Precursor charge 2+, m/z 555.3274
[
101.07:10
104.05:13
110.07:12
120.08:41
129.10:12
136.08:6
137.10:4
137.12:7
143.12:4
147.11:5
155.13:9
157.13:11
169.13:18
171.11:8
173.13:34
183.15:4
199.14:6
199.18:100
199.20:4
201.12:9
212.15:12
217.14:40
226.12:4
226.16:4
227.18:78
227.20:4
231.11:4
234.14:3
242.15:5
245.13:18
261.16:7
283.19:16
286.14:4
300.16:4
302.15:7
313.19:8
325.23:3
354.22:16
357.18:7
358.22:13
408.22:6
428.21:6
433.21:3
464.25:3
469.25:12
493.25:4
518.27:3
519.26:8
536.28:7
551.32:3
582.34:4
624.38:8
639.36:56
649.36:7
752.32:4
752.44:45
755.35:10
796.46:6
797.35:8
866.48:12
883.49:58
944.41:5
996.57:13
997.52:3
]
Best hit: ILMLGLDAAGK(+8.01), 99%
Modified residues: a heavy SILAC label on K11 | Monoisotopic mass: 1108.6406 Da | Precursor mass error: -0.3 ppm | Explained intensity: 63% | Protein match: ADP-ribosylation factor 6 (ARF6, P62330) | Taxon: Homo sapiens | Observed mass: 1108.640 Da | Order taken from the database: none
Fragment assignments: 104.05: imm(M) | 137.12: y(1)-H2O | 143.12: internal LG-CO | 155.13: y(1) | 171.11: internal LG | 199.18: a(2) | 212.15: y(2) | 217.14: internal LM-CO | 227.18: b(2) | 245.13: internal LM | 283.19: y(3) | 286.14: internal GLD | 300.16: internal LDA | 302.15: internal MLG | 354.22: y(4) | 357.18: internal GLDA | 358.22: b(3) | 469.25: y(5) | 582.34: y(6) | 639.36: y(7) | 752.44: y(8) | 883.49: y(9) | 996.57: y(10)

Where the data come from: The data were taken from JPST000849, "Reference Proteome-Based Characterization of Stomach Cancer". The sample analysed here came from Homo sapiens. Experimental condition: strain: SNU-1; material: cells; health: stomach cancer; fraction: fraction 7. The digesting enzyme was trypsin. The fragmentation method was HCD, and the measurements were made on Q Exactive.